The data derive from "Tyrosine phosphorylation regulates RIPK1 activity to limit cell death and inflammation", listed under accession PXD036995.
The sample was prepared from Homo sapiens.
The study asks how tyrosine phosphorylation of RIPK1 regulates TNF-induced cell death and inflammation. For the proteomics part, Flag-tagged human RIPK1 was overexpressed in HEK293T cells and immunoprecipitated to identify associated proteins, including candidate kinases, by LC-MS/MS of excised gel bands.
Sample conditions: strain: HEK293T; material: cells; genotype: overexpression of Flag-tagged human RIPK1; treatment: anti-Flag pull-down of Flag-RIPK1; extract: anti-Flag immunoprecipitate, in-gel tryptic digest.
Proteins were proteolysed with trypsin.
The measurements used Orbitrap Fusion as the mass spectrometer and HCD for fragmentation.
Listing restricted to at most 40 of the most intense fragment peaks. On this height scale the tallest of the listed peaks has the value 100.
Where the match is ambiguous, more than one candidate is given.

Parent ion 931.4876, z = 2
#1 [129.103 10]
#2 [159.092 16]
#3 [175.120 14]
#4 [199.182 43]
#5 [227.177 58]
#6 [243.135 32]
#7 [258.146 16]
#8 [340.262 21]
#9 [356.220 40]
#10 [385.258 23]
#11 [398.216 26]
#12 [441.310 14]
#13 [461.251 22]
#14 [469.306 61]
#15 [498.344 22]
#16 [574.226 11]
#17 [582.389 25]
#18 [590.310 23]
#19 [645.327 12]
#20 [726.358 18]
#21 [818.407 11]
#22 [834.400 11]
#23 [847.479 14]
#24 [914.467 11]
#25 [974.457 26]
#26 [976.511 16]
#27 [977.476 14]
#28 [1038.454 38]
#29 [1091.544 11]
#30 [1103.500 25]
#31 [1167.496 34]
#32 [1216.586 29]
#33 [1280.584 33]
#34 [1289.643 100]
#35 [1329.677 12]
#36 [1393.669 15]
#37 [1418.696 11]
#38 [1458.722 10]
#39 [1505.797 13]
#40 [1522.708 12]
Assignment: IILEIIEGM[Oxidation]C[Carbamidomethyl]YLH[Carbamidomethyl]GK
Chance of being right: 70%
Measured neutral mass: 1860.961 Da
Fragment matches:
398.216 → y3
834.400 → y6
1038.454 → y8
1167.496 → y9
1280.584 → y10
1393.669 → y11
1522.708 → y12
818.407 → y13++
227.177 → b2
340.262 → b3
469.306 → b4
582.389 → b5
129.103 → y1-H2O
974.457 → y8-CH4SO
1103.500 → y9-CH4SO
1216.586 → y10-CH4SO
1329.677 → y11-CH4SO
1458.722 → y12-CH4SO
199.182 → a2
441.310 → a4
243.135 → internal LE
356.220 → internal ILE